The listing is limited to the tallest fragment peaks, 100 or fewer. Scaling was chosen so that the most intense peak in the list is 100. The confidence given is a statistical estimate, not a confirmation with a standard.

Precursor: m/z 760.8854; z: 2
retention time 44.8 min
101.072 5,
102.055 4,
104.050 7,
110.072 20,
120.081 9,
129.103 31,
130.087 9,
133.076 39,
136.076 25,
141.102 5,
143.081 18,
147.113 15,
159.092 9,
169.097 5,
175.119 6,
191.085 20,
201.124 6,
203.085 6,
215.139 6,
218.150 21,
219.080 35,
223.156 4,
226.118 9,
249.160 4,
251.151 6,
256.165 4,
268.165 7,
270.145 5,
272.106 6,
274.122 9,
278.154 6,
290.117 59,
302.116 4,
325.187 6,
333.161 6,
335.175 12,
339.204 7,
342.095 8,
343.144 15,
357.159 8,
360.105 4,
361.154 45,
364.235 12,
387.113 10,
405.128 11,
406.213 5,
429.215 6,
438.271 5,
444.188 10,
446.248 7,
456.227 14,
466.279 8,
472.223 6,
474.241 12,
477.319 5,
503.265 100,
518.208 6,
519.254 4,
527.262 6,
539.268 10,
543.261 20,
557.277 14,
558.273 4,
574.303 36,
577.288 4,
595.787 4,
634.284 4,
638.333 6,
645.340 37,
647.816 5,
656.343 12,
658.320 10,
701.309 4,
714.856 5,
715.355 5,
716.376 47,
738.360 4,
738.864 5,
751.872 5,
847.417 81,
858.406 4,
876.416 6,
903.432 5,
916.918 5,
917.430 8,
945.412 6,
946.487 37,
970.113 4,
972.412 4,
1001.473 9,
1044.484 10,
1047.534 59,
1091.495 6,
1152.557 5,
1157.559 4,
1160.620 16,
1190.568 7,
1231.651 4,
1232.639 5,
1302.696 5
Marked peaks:
| m/z | ion |
|---|---|
| 129.103 | y1-H2O |
| 130.087 | y1-NH3 |
| 141.102 | int AP-CO |
| 143.081 | int AA |
| 147.113 | y1 |
| 169.097 | int AP |
| 191.085 | a2 |
| 201.124 | int TV |
| 203.085 | int MA |
| 215.139 | int LT |
| 219.080 | b2 |
| 226.118 | int PAG |
| 256.165 | int AAL |
| 272.106 | b3-H2O |
| 274.122 | int MAA |
| 278.154 | y2 |
| 290.117 | b3 |
| 333.161 | a4 |
| 335.175 | y3 |
| 343.144 | b4-H2O |
| 357.159 | int PAGM |
| 361.154 | b4 |
| 406.213 | y4 |
| 456.227 | b5-H2O |
| 474.241 | b5 |
| 503.265 | y5 |
| 557.277 | b6-H2O |
| 574.303 | y6 |
| 645.340 | y7 |
| 656.343 | b7-H2O |
| 716.376 | y8 |
| 847.417 | y9 |
| 946.487 | y10 |
| 1047.534 | y11 |
| 1160.620 | y12 |
| 1231.651 | y13 |
| 1302.696 | y14 |
Match: SMAALTVMAAAPAGMK
ID confidence: near certain
Formula: C64H113N17O19S3 | Calculated mass: 1519.7561 Da | Error: +0.1 ppm | Explained intensity: 63% | From protein: DNA-binding protein RFX7 (RFX7, Q2KHR2)

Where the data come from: Species sampled: Homo sapiens. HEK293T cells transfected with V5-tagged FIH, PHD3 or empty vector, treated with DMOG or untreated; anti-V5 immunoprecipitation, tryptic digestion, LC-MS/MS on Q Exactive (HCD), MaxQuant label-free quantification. Sample conditions: strain: HEK293T; medium: DMEM with 10% fetal calf serum and 2 mM glutamine; method: Q Exactive, HCD, label-free. Cleavage enzyme: trypsin. Fragmentation technique: HCD.